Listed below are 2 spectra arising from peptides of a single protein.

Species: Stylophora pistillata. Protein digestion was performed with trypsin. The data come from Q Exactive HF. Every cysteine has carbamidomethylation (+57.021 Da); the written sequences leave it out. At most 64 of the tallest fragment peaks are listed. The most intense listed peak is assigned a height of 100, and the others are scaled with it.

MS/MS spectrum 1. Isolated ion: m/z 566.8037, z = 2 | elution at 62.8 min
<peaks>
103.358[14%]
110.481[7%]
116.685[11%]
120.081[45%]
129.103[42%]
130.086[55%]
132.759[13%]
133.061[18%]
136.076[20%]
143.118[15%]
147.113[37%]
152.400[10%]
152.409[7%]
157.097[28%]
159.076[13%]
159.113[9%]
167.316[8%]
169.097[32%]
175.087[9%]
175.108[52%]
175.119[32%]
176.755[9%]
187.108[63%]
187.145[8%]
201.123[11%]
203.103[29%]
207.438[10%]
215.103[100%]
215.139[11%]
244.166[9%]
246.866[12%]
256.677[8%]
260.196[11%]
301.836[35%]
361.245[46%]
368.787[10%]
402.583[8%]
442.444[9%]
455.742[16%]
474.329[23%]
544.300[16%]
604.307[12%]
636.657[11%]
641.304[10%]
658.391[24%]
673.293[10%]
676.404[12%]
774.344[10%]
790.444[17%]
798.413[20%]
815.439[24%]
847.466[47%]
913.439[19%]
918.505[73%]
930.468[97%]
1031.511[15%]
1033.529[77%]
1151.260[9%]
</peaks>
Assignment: VDAGNW[+15.9949]ITIK 0.90
Explained peaks:
<peaks>
103.358[14%] "unassigned"
110.481[7%] "unassigned"
116.685[11%] "unassigned"
120.081[45%] "unassigned"
129.103[42%] "y1-H2O"
130.086[55%] "y1-NH3"
132.759[13%] "unassigned"
133.061[18%] "unassigned"
136.076[20%] "unassigned"
143.118[15%] "unassigned"
147.113[37%] "y1"
152.400[10%] "unassigned"
152.409[7%] "unassigned"
157.097[28%] "unassigned"
159.076[13%] "unassigned"
159.113[9%] "unassigned"
167.316[8%] "unassigned"
169.097[32%] "unassigned"
175.087[9%] "unassigned"
175.108[52%] "unassigned"
175.119[32%] "unassigned"
176.755[9%] "unassigned"
187.108[63%] "a2"
187.145[8%] "internal IT-CO"
201.123[11%] "unassigned"
203.103[29%] "unassigned"
207.438[10%] "unassigned"
215.103[100%] "b2"
215.139[11%] "internal IT"
244.166[9%] "unassigned"
246.866[12%] "unassigned"
256.677[8%] "unassigned"
260.196[11%] "y2"
301.836[35%] "unassigned"
361.245[46%] "y3"
368.787[10%] "unassigned"
402.583[8%] "unassigned"
442.444[9%] "unassigned"
455.742[16%] "unassigned"
474.329[23%] "y4"
544.300[16%] "unassigned"
604.307[12%] "unassigned"
636.657[11%] "unassigned"
641.304[10%] "unassigned"
658.391[24%] "y5-H2O"
673.293[10%] "unassigned"
676.404[12%] "y5"
774.344[10%] "unassigned"
790.444[17%] "y6"
798.413[20%] "unassigned"
815.439[24%] "unassigned"
847.466[47%] "y7"
913.439[19%] "unassigned"
918.505[73%] "y8"
930.468[97%] "unassigned"
1031.511[15%] "unassigned"
1033.529[77%] "y9"
1151.260[9%] "unassigned"
</peaks>

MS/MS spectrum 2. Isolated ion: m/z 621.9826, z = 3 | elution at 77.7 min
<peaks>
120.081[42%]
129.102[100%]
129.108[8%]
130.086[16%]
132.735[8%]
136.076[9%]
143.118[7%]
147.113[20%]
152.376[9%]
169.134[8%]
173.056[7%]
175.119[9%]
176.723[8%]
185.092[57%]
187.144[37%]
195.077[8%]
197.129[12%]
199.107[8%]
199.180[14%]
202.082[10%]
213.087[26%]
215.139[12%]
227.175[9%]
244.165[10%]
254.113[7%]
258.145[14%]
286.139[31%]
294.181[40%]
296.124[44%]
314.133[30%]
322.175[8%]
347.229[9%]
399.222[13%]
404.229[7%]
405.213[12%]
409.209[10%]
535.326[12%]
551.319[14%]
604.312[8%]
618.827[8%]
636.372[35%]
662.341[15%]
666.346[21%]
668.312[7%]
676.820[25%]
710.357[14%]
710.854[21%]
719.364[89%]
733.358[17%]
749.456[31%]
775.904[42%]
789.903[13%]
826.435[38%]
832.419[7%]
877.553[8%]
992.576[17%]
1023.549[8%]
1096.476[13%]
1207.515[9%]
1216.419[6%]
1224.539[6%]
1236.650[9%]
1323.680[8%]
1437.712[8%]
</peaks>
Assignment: DPTINSDEDKLTLQFK 0.99
Explained peaks:
<peaks>
120.081[42%] "imm(F)"
129.102[100%] "y1-H2O"
129.108[8%] "unassigned"
130.086[16%] "y1-NH3"
132.735[8%] "unassigned"
136.076[9%] "unassigned"
143.118[7%] "unassigned"
147.113[20%] "y1"
152.376[9%] "unassigned"
169.134[8%] "unassigned"
173.056[7%] "unassigned"
175.119[9%] "unassigned"
176.723[8%] "unassigned"
185.092[57%] "a2"
187.144[37%] "internal TI-CO"
195.077[8%] "b2-H2O"
197.129[12%] "internal TI-H2O"
199.107[8%] "internal PT"
199.180[14%] "unassigned"
202.082[10%] "internal NS"
213.087[26%] "b2"
215.139[12%] "internal TI"
227.175[9%] "unassigned"
244.165[10%] "unassigned"
254.113[7%] "unassigned"
258.145[14%] "unassigned"
286.139[31%] "a3"
294.181[40%] "y2"
296.124[44%] "b3-H2O"
314.133[30%] "b3"
322.175[8%] "unassigned"
347.229[9%] "unassigned"
399.222[13%] "unassigned"
404.229[7%] "y3-H2O"
405.213[12%] "y3-NH3"
409.209[10%] "b4-H2O"
535.326[12%] "y4"
551.319[14%] "unassigned"
604.312[8%] "unassigned"
618.827[8%] "y10(2+)"
636.372[35%] "y5"
662.341[15%] "y11(2+)"
666.346[21%] "unassigned"
668.312[7%] "unassigned"
676.820[25%] "unassigned"
710.357[14%] "y12-H2O(2+)"
710.854[21%] "y12-NH3(2+)"
719.364[89%] "y12(2+)"
733.358[17%] "unassigned"
749.456[31%] "y6"
775.904[42%] "y13(2+)"
789.903[13%] "unassigned"
826.435[38%] "y14(2+)"
832.419[7%] "unassigned"
877.553[8%] "y7"
992.576[17%] "y8"
1023.549[8%] "unassigned"
1096.476[13%] "unassigned"
1207.515[9%] "unassigned"
1216.419[6%] "unassigned"
1224.539[6%] "unassigned"
1236.650[9%] "y10"
1323.680[8%] "y11"
1437.712[8%] "y12"
</peaks>

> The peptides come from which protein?
Contactin-associated protein-like 2 (Cntnap2, A0A2B4SVV2).

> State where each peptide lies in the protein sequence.
DPTINSDEDKLTLQFK (41-56), VDAGNWITIK (299-308).

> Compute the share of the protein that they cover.
Sequence coverage is 2% (26 of 1145 residues).